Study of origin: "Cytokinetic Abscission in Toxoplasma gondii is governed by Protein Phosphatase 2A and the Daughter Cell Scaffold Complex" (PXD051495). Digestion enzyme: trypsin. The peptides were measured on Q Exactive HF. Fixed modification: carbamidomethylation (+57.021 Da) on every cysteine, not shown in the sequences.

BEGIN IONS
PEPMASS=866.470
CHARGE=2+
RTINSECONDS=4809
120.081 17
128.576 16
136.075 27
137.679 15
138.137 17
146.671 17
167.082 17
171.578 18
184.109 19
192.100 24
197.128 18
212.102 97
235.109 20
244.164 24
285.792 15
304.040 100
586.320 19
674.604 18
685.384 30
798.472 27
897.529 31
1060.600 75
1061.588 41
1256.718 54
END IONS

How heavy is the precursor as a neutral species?
First m/z − 1.00728, then × 2: 1730.925 Da.

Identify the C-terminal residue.
K, that is, lysine.

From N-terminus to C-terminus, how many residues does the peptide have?
A total of 15 residues.

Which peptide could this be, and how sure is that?
YTPNPVYVIVDINPK - confident, 99%

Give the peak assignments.
immonium Y = 136.075; y2 = 244.164; y5 = 586.320; y6 = 685.384; y7 = 798.472; y8 = 897.529; y9 = 1060.600; y11 = 1256.718

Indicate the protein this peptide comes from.
Mov34/MPN/PAD-1 family protein (TGME49_269250, A0A125YH12), residues 141 to 155.

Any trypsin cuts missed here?
Missed sites: 0.